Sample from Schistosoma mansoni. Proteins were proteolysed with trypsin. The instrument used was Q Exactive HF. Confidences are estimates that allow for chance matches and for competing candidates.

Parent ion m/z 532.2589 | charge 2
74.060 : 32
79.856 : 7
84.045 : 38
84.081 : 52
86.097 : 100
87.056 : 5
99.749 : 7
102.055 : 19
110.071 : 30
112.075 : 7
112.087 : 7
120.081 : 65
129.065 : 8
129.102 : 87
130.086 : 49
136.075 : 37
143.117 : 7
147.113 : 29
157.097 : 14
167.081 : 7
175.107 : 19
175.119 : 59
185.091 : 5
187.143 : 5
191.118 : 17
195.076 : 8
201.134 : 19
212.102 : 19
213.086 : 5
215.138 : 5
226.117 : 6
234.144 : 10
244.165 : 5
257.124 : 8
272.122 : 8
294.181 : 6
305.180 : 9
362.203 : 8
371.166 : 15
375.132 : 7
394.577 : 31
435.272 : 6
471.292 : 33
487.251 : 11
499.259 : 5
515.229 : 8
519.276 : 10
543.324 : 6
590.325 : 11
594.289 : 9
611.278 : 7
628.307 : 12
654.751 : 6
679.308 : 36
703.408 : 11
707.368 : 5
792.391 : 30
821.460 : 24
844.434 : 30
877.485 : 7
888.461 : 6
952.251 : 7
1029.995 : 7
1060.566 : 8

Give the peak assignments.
[(147.113, "y1 +K"), (234.144, "y2 +S"), (305.180, "y3 +A"), (519.276, "y5 +VD"), (679.308, "y6 +C[+57.0215]"), (792.391, "y7 +L"), (272.122, "b3 +GDV"), (129.102, "y1-H2O"), (130.086, "y1-NH3"), (375.132, "internal C[+57.0215]VD"), (84.081, "imm(K-NH3)"), (86.097, "imm(L/I)")]

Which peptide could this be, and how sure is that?
GDVLC[+57.0215]VDASK
Assignment confidence: firm, 98%

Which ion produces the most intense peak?
m/z: 86.097 | Ion: imm(L/I) | Description: the immonium ion of leucine or isoleucine

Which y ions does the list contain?
y1, y2, y3, y5, y6 and y7.

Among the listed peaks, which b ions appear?
b3.

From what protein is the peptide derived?
AD domain-containing protein (A0A3Q0KDD1), residues 25 to 34.